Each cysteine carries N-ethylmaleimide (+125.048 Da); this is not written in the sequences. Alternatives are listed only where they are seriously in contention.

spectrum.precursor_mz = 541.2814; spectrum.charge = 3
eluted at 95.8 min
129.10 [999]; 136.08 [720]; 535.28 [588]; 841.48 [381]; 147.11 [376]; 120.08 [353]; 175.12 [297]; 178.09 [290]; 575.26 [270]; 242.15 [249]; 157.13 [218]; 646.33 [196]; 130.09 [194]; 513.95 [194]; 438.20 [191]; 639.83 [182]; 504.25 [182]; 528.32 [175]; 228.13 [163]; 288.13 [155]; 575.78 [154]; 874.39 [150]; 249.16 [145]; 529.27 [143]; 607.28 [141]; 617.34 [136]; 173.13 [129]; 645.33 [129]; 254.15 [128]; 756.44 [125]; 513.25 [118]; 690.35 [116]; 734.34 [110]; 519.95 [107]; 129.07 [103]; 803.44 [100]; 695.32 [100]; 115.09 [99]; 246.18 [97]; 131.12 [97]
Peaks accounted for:
  147.11 y1
  438.20 y4
  575.26 y5
  288.13 y5^2+
  575.78 y10^2+
  639.83 y11^2+
  129.10 y1-H2O
  130.09 y1-NH3
  519.95 parent-CH4SO^3+
  535.28 parent-H2O^3+
  136.08 imm Y
Top candidate: ETLKGLEYLHSM[Oxidation]GK (fairly confident, 90%)
Modifications: oxidation on M12
Molecular formula: C71H116N18O23S
Monoisotopic mass: 1620.8181 Da
Matched intensity: 45%
Protein match: non-specific serine/threonine protein kinase (hppy, A1ZBH7)
Location: 129-142
Order not fixed by the main ion series: E1-L3, G5-L9, S11-G13

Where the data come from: Taxonomy: Drosophila melanogaster. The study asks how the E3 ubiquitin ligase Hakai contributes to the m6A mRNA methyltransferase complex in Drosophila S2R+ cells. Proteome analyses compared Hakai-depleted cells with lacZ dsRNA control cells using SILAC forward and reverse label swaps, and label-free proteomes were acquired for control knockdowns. The sample: strain: S2R+; material: cells; genotype: control knockdown (lacZ dsRNA). Proteins were subjected to digestion with trypsin. Fragmentation was carried out by HCD, with Q Exactive Plus as the instrument.